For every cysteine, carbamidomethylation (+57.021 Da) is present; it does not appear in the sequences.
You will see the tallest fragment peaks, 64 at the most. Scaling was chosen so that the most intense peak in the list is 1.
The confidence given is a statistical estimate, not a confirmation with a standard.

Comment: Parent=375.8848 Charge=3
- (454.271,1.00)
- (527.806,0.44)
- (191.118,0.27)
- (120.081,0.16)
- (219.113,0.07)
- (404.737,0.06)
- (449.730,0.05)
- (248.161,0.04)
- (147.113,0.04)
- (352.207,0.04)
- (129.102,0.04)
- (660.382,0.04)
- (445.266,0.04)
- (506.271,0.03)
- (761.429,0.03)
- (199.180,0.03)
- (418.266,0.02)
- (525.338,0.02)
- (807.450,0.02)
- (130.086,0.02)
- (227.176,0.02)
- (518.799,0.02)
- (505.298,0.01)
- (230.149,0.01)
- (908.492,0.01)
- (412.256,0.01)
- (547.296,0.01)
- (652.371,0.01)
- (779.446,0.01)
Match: AFVRFSGLTK
P(correct): 99%
Modifications: none
Elemental formula: C53H84N14O13
Share of listed intensity explained: 89%
Order taken from the database: G7-L8
Explained peaks: 454.271 -> y8^2+, 527.806 -> y9^2+, 191.118 -> a2, 120.081 -> Imm-F, 219.113 -> b2, 404.737 -> y7^2+, 248.161 -> y2, 147.113 -> y1, 352.207 -> y9^3+, 129.102 -> y1-H2O, 445.266 -> y8-H2O^2+, 418.266 -> y4, 130.086 -> y1-NH3, 518.799 -> y9-H2O^2+, 505.298 -> y5, 230.149 -> y2-H2O, 652.371 -> y6

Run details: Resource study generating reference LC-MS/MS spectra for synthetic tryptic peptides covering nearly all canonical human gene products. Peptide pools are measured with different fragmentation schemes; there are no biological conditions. MS/MS fragmentation: HCD. These are synthetic peptides, not a digest.